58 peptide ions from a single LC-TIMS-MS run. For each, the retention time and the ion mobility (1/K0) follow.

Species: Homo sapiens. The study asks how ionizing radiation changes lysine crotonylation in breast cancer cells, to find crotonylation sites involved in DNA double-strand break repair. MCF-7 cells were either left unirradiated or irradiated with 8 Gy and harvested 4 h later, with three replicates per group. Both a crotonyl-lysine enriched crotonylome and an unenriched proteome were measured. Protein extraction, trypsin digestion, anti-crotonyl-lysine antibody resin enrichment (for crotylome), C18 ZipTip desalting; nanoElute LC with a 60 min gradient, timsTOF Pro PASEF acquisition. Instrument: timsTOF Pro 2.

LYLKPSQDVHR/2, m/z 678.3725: 7.5 min, 1/K0 1.026
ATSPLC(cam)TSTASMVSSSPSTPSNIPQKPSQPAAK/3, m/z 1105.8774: 33.6 min, 1/K0 1.110
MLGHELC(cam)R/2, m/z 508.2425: 7.4 min, 1/K0 0.869
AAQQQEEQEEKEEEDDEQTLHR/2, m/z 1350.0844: 7.9 min, 1/K0 1.245
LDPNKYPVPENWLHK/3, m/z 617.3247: 37.4 min, 1/K0 0.892
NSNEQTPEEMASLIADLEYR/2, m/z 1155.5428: 78.3 min, 1/K0 1.263
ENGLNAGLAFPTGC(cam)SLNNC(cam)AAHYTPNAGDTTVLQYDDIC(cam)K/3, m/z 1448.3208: 65.9 min, 1/K0 1.178
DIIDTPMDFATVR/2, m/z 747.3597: 65.0 min, 1/K0 1.019
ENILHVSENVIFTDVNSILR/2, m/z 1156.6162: 82.9 min, 1/K0 1.302
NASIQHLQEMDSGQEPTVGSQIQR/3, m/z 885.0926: 30.5 min, 1/K0 0.972
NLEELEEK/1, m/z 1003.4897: 13.1 min, 1/K0 1.147
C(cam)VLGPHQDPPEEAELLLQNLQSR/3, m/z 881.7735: 67.7 min, 1/K0 1.007
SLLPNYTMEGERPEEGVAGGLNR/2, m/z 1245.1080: 44.7 min, 1/K0 1.291
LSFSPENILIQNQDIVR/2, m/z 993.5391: 71.8 min, 1/K0 1.183
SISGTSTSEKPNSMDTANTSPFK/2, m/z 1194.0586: 20.0 min, 1/K0 1.271
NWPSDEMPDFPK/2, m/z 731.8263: 50.3 min, 1/K0 0.992
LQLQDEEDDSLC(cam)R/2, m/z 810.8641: 26.4 min, 1/K0 1.075
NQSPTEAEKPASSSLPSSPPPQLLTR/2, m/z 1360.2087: 34.9 min, 1/K0 1.338
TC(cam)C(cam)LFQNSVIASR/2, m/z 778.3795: 37.8 min, 1/K0 1.060
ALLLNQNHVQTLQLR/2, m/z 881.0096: 38.3 min, 1/K0 1.164
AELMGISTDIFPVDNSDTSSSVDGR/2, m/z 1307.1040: 74.7 min, 1/K0 1.293
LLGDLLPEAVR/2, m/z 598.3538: 59.3 min, 1/K0 0.926
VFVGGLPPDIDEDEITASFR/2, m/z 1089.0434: 75.3 min, 1/K0 1.223
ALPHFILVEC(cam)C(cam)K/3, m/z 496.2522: 41.8 min, 1/K0 0.789
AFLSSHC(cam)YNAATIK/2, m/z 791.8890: 21.3 min, 1/K0 1.104
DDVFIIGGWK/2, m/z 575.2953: 63.7 min, 1/K0 0.871
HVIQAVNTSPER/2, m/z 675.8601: 7.1 min, 1/K0 0.962
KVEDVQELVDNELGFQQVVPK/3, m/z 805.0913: 68.4 min, 1/K0 0.962
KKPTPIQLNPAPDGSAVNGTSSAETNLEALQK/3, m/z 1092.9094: 38.6 min, 1/K0 1.087
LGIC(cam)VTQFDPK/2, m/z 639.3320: 44.7 min, 1/K0 0.975
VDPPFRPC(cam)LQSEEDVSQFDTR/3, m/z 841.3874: 46.5 min, 1/K0 0.991
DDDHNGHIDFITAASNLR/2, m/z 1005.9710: 41.8 min, 1/K0 1.174
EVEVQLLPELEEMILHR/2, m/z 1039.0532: 83.9 min, 1/K0 1.294
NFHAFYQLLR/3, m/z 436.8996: 45.1 min, 1/K0 0.772
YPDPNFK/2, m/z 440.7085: 13.8 min, 1/K0 0.779
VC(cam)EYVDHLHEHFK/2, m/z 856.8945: 13.4 min, 1/K0 1.095
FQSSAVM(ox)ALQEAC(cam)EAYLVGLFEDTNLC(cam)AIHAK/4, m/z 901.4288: 86.4 min, 1/K0 1.096
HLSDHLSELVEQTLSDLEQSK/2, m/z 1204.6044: 79.6 min, 1/K0 1.309
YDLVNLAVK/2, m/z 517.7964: 42.5 min, 1/K0 0.893
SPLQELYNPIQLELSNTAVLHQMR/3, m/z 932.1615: 78.5 min, 1/K0 1.119
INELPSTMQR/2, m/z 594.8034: 17.4 min, 1/K0 0.905
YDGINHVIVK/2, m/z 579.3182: 15.3 min, 1/K0 0.884
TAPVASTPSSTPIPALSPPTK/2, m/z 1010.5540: 44.2 min, 1/K0 1.189
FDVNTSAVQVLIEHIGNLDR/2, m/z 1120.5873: 82.1 min, 1/K0 1.342
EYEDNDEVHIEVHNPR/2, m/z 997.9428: 15.5 min, 1/K0 1.173
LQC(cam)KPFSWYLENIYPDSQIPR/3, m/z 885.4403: 70.8 min, 1/K0 0.970
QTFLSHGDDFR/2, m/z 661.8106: 18.4 min, 1/K0 0.985
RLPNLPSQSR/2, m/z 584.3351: 10.0 min, 1/K0 0.915
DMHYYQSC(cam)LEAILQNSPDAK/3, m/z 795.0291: 67.3 min, 1/K0 1.007
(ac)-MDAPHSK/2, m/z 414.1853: 2.5 min, 1/K0 0.769
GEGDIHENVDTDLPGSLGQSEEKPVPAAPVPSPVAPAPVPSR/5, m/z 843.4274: 53.1 min, 1/K0 1.147
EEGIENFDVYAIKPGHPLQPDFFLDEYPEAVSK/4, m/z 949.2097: 77.3 min, 1/K0 1.020
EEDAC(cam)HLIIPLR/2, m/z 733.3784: 40.5 min, 1/K0 1.016
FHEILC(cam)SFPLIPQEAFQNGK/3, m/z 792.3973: 71.6 min, 1/K0 0.945
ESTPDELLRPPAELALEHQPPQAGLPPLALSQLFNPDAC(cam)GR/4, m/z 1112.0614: 81.9 min, 1/K0 1.031
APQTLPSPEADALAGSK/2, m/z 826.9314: 31.8 min, 1/K0 1.087
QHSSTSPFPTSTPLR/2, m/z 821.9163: 21.9 min, 1/K0 1.063
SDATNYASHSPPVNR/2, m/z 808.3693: 7.4 min, 1/K0 1.064